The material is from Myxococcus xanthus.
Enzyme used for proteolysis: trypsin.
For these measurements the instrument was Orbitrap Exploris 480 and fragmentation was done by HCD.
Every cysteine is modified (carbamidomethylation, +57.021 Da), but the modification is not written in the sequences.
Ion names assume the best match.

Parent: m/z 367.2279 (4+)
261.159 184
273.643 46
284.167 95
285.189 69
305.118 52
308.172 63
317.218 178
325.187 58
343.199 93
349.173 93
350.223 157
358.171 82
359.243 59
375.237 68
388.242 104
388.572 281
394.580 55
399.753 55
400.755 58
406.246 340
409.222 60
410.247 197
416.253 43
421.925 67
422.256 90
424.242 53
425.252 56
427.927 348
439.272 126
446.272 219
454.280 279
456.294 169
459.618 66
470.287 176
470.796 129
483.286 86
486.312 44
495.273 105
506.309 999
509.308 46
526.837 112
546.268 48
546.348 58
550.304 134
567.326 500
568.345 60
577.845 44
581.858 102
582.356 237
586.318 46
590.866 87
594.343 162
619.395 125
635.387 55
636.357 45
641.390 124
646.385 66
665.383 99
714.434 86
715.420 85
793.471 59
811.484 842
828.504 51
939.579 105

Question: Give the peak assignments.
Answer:
317.218 y3
454.280 y4
714.434 y6
811.484 y7
406.246 y7++
939.579 y8
470.287 y8++
526.837 y9++
590.866 y10++
641.390 y11++
427.927 y11+++
582.356 y10-NH3++
509.308 b5-H2O
308.172 int. HVA
325.187 int. LTQ-H2O
343.199 int. LTQ
486.312 int. LKPF
495.273 int. PFIH
594.343 int. PFIHV
665.383 int. PFIHVA

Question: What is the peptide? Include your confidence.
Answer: ALTQLKPFIHVAK - 0.99